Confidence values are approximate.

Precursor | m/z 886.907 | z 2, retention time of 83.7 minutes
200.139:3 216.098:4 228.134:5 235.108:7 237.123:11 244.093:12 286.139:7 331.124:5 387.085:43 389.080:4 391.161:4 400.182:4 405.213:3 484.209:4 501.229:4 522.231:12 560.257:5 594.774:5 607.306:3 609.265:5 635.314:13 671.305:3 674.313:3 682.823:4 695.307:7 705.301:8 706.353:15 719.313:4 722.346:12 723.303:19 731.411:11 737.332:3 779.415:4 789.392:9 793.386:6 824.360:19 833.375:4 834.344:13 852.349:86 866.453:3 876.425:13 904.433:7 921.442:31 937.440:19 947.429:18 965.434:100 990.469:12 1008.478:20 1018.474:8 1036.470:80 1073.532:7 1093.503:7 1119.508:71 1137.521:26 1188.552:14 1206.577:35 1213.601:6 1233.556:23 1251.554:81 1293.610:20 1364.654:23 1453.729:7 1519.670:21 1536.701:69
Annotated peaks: 200.139 internal-NL-CO, 216.098 a2, 228.134 internal-NL, 237.123 y2, 244.093 b2, 286.139 internal-LGD, 331.124 b3, 391.161 y4-H2O, 400.182 internal-NLGD, 522.231 internal-PASHE, 560.257 b11-H2O(2+), 635.314 internal-PASHEI, 674.313 b13-NH3(2+), 682.823 b13(2+), 695.307 a7, 705.301 b7-H2O, 723.303 b7, 833.375 b16-H2O(2+), 834.344 b8-H2O, 852.349 b8, 904.433 y9-NH3, 937.440 a9, 947.429 b9-H2O, 965.434 b9, 1008.478 a10, 1018.474 b10-H2O, 1036.470 b10, 1119.508 b11-H2O, 1137.521 b11, 1233.556 b12-H2O, 1251.554 b12, 1364.654 b13, 1519.670 b15-NH3, 1536.701 b15
Ranking:
1. DQSPASHEIATNLGDFA (99%)
PTMs: none
Cleavages seen: 10 of 16
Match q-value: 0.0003
Order not shown by the fragments: D1-Q2, P4-H7, G14-D15, F16-A17

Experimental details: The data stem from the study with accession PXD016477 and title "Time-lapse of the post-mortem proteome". Sample species: Mus musculus. Dentaries cleaned, crushed, HCl-demineralised; pellet resuspended in ammonium bicarbonate/DTT/urea, trypsin digested; nano-LC C18 120 min gradient on Q Exactive, DDA top-10, label-free spectral counting. Recorded for this sample: strain: CBB6F1; material: mandible (dentary); genotype: wild type; treatment: post-mortem at 21 °C; time: 24 h post-mortem. The protein sample was treated with trypsin for digestion. Instrument = Q Exactive.